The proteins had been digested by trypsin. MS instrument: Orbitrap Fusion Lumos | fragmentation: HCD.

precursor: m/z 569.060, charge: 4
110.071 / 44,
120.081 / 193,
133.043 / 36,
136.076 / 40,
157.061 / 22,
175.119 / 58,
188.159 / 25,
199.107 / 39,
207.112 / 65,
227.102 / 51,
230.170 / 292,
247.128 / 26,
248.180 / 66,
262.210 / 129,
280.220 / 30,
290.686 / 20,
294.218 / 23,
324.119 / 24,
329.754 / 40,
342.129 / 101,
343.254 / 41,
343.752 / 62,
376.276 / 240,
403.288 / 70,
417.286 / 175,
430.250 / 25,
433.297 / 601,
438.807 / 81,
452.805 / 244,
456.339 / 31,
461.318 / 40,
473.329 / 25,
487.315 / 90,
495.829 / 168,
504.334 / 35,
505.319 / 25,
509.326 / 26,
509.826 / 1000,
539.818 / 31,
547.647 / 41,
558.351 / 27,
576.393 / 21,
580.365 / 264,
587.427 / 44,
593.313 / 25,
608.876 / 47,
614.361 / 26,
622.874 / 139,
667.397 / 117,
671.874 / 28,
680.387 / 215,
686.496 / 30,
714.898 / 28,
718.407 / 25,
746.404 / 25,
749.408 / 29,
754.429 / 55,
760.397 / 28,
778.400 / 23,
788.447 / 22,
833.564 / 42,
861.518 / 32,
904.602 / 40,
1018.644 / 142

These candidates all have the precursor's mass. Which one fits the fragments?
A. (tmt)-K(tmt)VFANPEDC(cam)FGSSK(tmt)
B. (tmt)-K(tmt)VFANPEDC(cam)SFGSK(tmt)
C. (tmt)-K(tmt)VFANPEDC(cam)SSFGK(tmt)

The answer is C, (tmt)-K(tmt)VFANPEDC(cam)SSFGK(tmt). Matches among the b and y ions: 16 for A, 17 for B and 20 for C.

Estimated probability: 99%
Peak annotations: {"y(1)+": 376.276, "y(2)+": 433.297, "y(3)+": 580.365, "y(3)++": 290.686, "y(4)+": 667.397, "y(5)+": 754.429, "b(1)+": 587.427, "b(1)++": 294.218, "b(2)+": 686.496, "b(2)++": 343.752, "b(3)+": 833.564, "b(3)++": 417.286, "b(4)+": 904.602, "b(4)++": 452.805, "b(5)+": 1018.644, "b(5)++": 509.826, "b(6)++": 558.351, "b(7)++": 622.874, "b(8)++": 680.387, "b(9)++": 760.397, "b(7)-NH3++": 614.361, "b(8)-NH3++": 671.874, "internal-PE-CO": 199.107, "internal-PE": 227.102, "internal-PED-H2O": 324.119, "internal-PED": 342.129, "imm F": 120.081, "imm C(cam)": 133.043, "cleaved tag": 230.170}